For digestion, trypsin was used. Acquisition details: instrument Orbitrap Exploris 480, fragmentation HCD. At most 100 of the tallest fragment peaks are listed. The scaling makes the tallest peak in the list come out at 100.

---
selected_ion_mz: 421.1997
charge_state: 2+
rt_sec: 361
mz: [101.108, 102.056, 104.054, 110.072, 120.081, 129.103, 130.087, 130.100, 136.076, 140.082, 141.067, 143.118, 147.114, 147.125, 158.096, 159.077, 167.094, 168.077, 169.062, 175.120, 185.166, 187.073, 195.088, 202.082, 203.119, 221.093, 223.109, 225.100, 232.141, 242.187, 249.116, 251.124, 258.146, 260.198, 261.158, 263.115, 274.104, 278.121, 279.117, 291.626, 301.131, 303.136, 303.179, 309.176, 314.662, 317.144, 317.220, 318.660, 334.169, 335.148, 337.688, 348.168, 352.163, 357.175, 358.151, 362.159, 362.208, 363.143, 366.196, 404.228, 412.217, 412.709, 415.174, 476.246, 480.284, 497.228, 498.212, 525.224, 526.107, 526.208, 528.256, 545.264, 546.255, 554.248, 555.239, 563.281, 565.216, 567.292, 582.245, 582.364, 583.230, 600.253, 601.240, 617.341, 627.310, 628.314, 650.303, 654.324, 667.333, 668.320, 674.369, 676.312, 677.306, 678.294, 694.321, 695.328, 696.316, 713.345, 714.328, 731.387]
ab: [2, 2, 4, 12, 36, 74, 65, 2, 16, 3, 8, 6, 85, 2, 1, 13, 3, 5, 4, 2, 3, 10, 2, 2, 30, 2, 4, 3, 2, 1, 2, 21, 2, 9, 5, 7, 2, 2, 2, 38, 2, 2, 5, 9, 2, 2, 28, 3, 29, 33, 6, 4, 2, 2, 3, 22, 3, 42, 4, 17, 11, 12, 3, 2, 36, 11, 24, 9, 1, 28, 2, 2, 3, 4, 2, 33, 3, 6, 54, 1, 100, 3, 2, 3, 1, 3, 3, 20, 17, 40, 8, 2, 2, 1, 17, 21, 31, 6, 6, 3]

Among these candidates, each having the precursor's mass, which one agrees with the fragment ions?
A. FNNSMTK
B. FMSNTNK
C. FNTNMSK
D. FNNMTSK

Which one? B, FMSNTNK. Matched b and y ions per candidate: 2 for A, 7 for B, 2 for C and 2 for D.

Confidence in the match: secure, 99%
Peak identities: 147.11 = y(1) | 261.16 = y(2) | 362.21 = y(3) | 476.25 = y(4) | 563.28 = y(5) | 694.32 = y(6) | 279.12 = b(2) | 129.10 = y(1)-H2O | 130.09 = y(1)-NH3 | 545.26 = y(5)-H2O | 546.26 = y(5)-NH3 | 676.31 = y(6)-H2O | 251.12 = a(2) | 101.11 = imm(K) | 104.05 = imm(M) | 120.08 = imm(F)